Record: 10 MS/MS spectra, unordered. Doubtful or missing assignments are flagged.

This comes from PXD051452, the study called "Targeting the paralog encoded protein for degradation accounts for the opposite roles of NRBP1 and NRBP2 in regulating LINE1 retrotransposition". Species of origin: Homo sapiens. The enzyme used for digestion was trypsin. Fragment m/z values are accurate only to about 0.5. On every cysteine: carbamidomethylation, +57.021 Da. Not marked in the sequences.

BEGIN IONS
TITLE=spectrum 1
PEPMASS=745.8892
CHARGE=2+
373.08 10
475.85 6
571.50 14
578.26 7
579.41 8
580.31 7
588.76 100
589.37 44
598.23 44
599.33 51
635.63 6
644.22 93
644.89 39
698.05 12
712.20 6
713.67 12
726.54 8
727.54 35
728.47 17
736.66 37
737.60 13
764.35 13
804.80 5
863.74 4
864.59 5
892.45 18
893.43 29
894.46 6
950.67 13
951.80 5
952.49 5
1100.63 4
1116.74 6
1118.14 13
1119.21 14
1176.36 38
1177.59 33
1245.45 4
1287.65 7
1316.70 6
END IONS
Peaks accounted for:
373.08  y3+
588.76  y10++
599.33  y5+
727.54  y6+
728.47  y6+ M+1
736.66  p-H2O++
764.35  b7+
892.45  b8+
1100.63  b10-H2O+
1176.36  y10+
1287.65  y11-NH3+
1316.70  b12+
Rank 1: SVQPQSHKPQ[+0.9840]PTR - 0.85; or SVQPQ[+0.9840]SHKPQPTR - 0.10
Same sequence; the site is what is uncertain.

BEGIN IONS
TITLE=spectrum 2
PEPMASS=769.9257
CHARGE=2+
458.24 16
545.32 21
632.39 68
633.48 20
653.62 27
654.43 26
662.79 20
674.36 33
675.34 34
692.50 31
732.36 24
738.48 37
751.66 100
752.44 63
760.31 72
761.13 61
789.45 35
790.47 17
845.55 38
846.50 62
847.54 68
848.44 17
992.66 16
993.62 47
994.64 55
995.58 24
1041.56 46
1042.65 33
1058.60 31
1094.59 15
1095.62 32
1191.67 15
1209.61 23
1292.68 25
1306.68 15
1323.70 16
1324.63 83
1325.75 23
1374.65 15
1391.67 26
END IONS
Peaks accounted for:
632.39  y5+
633.48  y5+ M+1
1058.60  y9+
1191.67  b12-NH3+
Rank 1: VGPQVPLSEPGFRR - 0.80

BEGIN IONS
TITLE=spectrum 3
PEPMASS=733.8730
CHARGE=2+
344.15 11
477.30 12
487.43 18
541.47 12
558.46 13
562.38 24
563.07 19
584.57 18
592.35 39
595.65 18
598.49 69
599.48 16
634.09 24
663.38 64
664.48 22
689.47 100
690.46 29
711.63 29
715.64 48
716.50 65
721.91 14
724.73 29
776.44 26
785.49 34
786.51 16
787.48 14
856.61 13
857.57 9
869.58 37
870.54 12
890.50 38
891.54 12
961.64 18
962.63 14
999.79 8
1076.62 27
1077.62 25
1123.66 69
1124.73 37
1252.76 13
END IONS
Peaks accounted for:
344.15  b3+
541.47  y5+
562.38  y11++
598.49  y6+
599.48  y6+ M+1
634.09  y12++
711.63  y7+
869.58  b8+
870.54  b8+ M+1
1123.66  y11+
1124.73  y11+ M+1
Rank 1: AEE[+14.0157]PSDLIGPEAPK - 0.25; or AE[+14.0157]EPSDLIGPEAPK - 0.15
Same sequence; the site is what is uncertain.

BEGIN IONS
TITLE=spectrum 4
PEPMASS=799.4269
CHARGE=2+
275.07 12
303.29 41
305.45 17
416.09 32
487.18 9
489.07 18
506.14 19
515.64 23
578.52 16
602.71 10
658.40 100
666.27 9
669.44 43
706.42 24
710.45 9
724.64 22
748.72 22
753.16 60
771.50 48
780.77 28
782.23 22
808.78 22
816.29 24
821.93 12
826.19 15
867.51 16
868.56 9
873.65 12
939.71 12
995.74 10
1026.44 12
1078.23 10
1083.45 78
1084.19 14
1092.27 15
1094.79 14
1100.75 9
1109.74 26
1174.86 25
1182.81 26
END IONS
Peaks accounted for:
275.07  a2+
303.29  b2+
416.09  b3+
487.18  a4+
489.07  y5-NH3+
506.14  y5+
669.44  y6+
782.23  y7+
816.29  b7+
1083.45  y10+
Rank 1: [+26.0157]-LYLVSDVLYNSSAK - 0.85

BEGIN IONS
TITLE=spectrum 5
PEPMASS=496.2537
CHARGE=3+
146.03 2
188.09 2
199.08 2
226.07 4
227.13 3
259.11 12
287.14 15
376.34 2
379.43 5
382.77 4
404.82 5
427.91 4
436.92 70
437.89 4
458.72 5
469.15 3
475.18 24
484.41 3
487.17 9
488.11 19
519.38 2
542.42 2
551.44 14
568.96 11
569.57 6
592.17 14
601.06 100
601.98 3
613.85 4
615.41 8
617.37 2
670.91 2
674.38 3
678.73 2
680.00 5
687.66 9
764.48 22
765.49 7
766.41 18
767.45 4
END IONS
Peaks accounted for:
259.11  a2+
287.14  b2+
379.43  y6++
436.92  y7++
551.44  y9++
592.17  y10-H2O++ or y10-NH3++
601.06  y10++ or y5+
615.41  b5+
670.91  b11++
674.38  y11++
Rank 1: [+26.0157]-IFVNDDRHVM[+15.9949]AK - 0.85

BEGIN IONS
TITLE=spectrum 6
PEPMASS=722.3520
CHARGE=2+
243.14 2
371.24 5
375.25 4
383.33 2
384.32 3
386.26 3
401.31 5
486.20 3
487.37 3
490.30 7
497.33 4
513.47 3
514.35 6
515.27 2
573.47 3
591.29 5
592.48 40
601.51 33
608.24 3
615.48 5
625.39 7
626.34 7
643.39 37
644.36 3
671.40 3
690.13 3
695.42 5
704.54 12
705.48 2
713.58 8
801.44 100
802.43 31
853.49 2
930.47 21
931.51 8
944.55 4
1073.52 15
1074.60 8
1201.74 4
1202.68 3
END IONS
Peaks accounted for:
243.14  b2+
371.24  b3+
375.25  y3+
401.31  y7++
490.30  y4+
497.33  b4-NH3+
514.35  b4+
515.27  b4+ M+1
591.29  y5+
592.48  y10-H2O++
601.51  y10++
615.48  a5+
625.39  b5-H2O+
643.39  b5+
644.36  b5+ M+1
704.54  y6+
705.48  y6+ M+1
713.58  p-H2O++
801.44  y7+
802.43  y7+ M+1
853.49  b7+
930.47  y8+
931.51  y8+ M+1
1073.52  y9+
1074.60  y9+ M+1
1201.74  y10+
1202.68  y10+ M+1
Rank 1: LEQE[+14.0157]EPLTDAER - 0.90

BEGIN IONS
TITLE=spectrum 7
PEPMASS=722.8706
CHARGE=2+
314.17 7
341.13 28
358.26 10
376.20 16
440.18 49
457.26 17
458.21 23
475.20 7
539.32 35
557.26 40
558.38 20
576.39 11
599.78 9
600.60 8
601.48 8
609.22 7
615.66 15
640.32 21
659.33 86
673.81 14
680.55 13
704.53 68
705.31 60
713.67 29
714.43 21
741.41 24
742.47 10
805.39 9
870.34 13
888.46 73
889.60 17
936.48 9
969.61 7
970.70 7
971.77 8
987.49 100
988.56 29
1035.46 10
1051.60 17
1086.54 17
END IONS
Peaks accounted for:
341.13  b4-H2O+
358.26  y3-H2O+
376.20  y3+
440.18  b5-H2O+
458.21  b5+
539.32  y4+
557.26  b6+
558.38  b6+ M+1
640.32  y5+
704.53  b7+
713.67  p-H2O++
741.41  y6+
742.47  y6+ M+1
805.39  b8+
870.34  y7-H2O+
888.46  y7+
889.60  y7+ M+1
969.61  y8-H2O+
987.49  y8+
988.56  y8+ M+1
1086.54  y9+
Rank 1: [+26.0157]-SSASVVFTTYTQK - 0.85

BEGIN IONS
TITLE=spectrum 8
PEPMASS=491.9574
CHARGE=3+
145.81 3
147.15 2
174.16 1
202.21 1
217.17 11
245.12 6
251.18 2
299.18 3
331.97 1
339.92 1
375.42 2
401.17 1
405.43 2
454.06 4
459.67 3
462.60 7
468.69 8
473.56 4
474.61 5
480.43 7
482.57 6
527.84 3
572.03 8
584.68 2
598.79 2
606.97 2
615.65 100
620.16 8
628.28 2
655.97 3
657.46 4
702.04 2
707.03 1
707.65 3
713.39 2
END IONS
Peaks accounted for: none
Rank 1: no confident match

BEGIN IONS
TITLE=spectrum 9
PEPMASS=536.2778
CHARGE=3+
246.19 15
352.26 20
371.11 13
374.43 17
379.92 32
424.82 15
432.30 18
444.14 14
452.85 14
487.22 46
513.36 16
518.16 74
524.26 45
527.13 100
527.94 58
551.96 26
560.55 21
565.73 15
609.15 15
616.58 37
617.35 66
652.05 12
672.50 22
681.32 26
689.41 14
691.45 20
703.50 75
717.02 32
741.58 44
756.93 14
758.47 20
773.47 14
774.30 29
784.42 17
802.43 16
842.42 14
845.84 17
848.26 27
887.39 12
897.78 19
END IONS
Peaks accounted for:
246.19  y2+
352.26  y6++
374.43  y3+
444.14  b7-H2O++
452.85  b7++
487.22  y4+
551.96  b9-H2O++
616.58  y5+
617.35  b10++
672.50  b11-H2O++
703.50  y6+
717.02  b12++
741.58  b6+
Rank 1: ARQE[+14.0157]ELYSELQAR - 0.40; or ARQEE[+14.0157]LYSELQAR - 0.40; or AR[+14.0157]QEELYSELQAR - 0.05
Same sequence; the site is what is uncertain.

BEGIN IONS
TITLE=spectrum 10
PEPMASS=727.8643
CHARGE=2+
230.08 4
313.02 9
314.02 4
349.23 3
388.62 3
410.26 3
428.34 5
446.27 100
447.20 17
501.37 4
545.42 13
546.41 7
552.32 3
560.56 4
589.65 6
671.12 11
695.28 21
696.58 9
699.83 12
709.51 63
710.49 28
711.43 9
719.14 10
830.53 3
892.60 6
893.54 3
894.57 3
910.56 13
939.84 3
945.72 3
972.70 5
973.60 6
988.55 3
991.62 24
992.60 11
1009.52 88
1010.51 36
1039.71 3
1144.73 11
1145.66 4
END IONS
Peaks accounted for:
349.23  y3+
428.34  y4-H2O+
446.27  y4+
447.20  y4+ M+1
545.42  y5+
552.32  b5-H2O+
719.14  p-H2O++
892.60  b8-H2O+
910.56  b8+
972.70  y9+
991.62  b9-H2O+
1009.52  b9+
1010.51  b9+ M+1
1144.73  y11+
1145.66  y11+ M+1
Rank 1: YM[+15.9949]ATSQVLVPSKD - 0.85